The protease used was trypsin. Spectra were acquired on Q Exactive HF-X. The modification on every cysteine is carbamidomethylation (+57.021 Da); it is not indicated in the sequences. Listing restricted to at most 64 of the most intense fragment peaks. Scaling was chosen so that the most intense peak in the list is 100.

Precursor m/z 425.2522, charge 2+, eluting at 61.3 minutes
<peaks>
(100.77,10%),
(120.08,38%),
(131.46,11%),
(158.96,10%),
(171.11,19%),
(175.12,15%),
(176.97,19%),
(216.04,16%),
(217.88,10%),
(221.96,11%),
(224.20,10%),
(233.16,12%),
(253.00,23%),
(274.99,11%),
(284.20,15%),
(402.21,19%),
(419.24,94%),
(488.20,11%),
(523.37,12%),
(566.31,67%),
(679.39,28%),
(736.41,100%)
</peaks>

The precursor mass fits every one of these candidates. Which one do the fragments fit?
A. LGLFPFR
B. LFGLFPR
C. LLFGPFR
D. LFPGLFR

A, peptide LGLFPFR. Matched ions (b and y): 7 for A, 3 for B, 3 for C and 2 for D.

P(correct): 99%
Peak labels: imm F at 120.08, b(2) at 171.11, y(1) at 175.12, b(3) at 284.20, y(3)-NH3 at 402.21, y(3) at 419.24, y(4) at 566.31, y(5) at 679.39, y(6) at 736.41